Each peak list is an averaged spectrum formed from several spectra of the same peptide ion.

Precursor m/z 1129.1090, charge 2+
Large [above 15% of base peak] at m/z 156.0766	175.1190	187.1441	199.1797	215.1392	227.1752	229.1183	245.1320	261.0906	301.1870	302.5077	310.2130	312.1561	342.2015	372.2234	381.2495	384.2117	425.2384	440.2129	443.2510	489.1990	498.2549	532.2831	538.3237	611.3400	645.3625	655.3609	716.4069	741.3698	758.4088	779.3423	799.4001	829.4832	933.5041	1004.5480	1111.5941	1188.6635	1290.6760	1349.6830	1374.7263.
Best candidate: LIIAEDVEGEALATLVVNTMR (prob. 0.90)
Elemental formula: C98H169N25O33S | Calculated monoisotopic mass: 2256.2035 Da | Bond coverage: 7 of 20 | From protein: Chaperonin GroEL (groEL, P0A6F5) | Taxon: Escherichia coli | Order not fixed by the main ion series: I3-D6, V7-E8, G9-E10, A11-L12, T14-M20
Peak annotations: 1004.5480 is y_9 | 1374.7263 is y_13 | 227.1752 is b_2 | 933.5041 is y_8 | 1188.6635 is y_11 | 199.1797 is a_2 | 175.1190 is y_1 | 655.3609 is b_6

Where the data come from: Organism(s): Escherichia coli. These are HCD spectra.